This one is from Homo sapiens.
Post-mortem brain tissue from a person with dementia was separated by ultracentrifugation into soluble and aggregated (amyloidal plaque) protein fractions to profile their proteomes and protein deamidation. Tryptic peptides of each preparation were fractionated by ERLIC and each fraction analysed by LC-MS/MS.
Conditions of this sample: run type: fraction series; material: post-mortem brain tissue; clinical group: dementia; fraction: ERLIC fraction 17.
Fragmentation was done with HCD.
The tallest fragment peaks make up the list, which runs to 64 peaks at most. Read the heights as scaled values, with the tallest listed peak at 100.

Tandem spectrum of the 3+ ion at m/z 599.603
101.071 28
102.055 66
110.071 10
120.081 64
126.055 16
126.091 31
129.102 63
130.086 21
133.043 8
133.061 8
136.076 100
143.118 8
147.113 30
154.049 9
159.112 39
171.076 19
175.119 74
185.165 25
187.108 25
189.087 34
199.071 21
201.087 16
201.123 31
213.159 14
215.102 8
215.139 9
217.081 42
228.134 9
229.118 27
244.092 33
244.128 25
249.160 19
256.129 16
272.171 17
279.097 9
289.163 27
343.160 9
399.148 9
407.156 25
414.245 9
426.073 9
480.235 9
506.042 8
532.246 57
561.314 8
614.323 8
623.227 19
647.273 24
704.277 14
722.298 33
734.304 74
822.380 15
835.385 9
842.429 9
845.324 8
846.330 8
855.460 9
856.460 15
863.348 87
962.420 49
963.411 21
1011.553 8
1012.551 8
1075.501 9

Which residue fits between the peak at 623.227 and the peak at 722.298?
Spacing 99.071 -> valine (V), residue mass 99.068.

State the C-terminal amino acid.
Arginine, R.

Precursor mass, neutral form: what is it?
M = (m/z − 1.00728) × 3 = 1795.787 Da.

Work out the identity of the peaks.
175.119 y1
289.163 y2
532.246 y4
647.273 y5
734.304 y6
863.348 y7
962.420 y8
1075.501 y9
217.081 b2
623.227 b5
722.298 b6
835.385 b7
846.330 y7-NH3
199.071 b2-H2O
189.087 a2
185.165 int. VL-CO
201.123 int. VE-CO
213.159 int. VL
228.134 int. QV
229.118 int. VE
244.092 int. DQ
279.097 int. YD
343.160 int. DQV
407.156 int. YDQ
101.071 imm. Q
102.055 imm. E
136.076 imm. Y

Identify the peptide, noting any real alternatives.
{"SEYDQVLVESDNENR": "99%"}

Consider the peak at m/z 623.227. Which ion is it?
The ion b5 gives the peak at m/z 623.227; it corresponds to the first 5 residues (SEYDQ), charge 1+.

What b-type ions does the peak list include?
b2, b5, b6 and b7.

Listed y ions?
y1, y2, y4, y5, y6, y7, y8 and y9.